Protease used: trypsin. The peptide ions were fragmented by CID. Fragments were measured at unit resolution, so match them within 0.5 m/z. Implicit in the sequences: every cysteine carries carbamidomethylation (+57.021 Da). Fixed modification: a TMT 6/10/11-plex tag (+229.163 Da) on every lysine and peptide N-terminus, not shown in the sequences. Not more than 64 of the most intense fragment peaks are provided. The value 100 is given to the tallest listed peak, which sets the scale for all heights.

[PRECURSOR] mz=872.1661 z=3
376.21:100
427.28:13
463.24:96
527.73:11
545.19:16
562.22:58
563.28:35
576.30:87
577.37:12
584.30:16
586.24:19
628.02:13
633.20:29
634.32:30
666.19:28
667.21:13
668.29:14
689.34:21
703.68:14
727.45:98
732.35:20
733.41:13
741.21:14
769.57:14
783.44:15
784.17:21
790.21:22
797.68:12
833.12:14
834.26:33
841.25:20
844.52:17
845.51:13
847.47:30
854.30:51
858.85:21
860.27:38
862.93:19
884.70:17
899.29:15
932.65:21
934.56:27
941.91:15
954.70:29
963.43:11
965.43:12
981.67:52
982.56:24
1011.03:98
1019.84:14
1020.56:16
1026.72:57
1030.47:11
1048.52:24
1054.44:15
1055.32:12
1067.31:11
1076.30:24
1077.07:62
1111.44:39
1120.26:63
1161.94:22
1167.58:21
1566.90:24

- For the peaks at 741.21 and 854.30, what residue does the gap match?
  Taking the difference yields 113.09, in agreement with leucine or isoleucine (L/I), residue mass 113.08.

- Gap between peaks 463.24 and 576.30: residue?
  A residue mass of 113.08, that of leucine or isoleucine (L/I), matches the observed gap of 113.06.

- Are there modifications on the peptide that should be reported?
  None to report.

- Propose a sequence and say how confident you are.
  NSNPVIAELSQAINSGTLLSK
Posterior probability: 99%

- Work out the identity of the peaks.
  376.21 (y1) | 463.24 (y2) | 576.30 (y3) | 689.34 (y4) | 847.47 (y6) | 934.56 (y7) | 1048.52 (y8) | 545.19 (b3) | 741.21 (b5) | 854.30 (b6) | 1054.44 (b8) | 1167.58 (b9) | 628.02 (b10^2) | 727.45 (b12^2) | 1566.90 (b13) | 784.17 (b13^2) | 884.70 (b15^2) | 963.43 (b17^2) | 1077.07 (b19^2) | 1120.26 (b20^2) | 1026.72 (y18-H2O^2) | 1011.03 (b18-H2O^2) | 577.37 (y3 13C) | 1055.32 (b8 13C)

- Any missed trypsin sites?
  Missed sites: 0.